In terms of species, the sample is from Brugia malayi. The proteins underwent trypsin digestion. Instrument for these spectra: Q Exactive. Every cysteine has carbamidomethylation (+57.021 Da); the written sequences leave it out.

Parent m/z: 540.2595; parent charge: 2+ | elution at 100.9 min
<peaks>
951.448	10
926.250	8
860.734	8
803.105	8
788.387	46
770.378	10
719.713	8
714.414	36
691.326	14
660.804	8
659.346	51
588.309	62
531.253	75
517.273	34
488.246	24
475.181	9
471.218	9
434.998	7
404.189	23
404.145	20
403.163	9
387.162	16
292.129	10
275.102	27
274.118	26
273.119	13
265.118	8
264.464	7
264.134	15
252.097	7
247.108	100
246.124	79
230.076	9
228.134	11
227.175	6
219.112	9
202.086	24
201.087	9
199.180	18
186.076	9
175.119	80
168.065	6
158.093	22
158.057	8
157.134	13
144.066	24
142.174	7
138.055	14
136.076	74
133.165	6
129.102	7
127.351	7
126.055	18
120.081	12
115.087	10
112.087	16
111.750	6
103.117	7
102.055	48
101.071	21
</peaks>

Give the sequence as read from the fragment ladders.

The precursor's neutral mass is 1078.504 Da, given m/z 540.2595 and charge 2+.

y series (read from the C-terminus; start 19.018, water plus a proton):
y1 175.119: +156.101 = R
y3 404.189: +229.070 = tentatively D + N, order unknown
y4 517.273: +113.084 = L/I
y5 588.309: +71.036 = A
y6 659.346: +71.037 = A
y7 788.387: +129.041 = E
y8 951.448: +163.061 = Y
The last y ion falls 128.06 short of MH+, which corresponds to Q

Putting the steps together: QYEAAL[229.070 Da]R. This is not a full sequence. I and L are not distinguished.

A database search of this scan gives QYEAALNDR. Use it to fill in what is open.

229.070 Da is ND, whose residues add up to 229.070.
Calculated mass 1078.504 Da; observed 1078.504 Da.

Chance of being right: 0.99
What each peak is: a1 101.071 | immonium E 102.055 | immonium R-17 112.087 | immonium Y 136.076 | y1-17 158.093 | y1 175.119 | EA internal 201.087 | LN internal 228.134 | ND internal 230.076 | a2 264.134 | y2-17 273.119 | b2-18 274.118 | b2-17 275.102 | b2 292.129 | y3-17 387.162 | b3-18 403.163 | b3-17 404.145 | y3 404.189 | b4-17 475.181 | y4 517.273 | p-18^2 531.253 | y5 588.309 | y6 659.346 | y7-18 770.378 | y7 788.387 | y8 951.448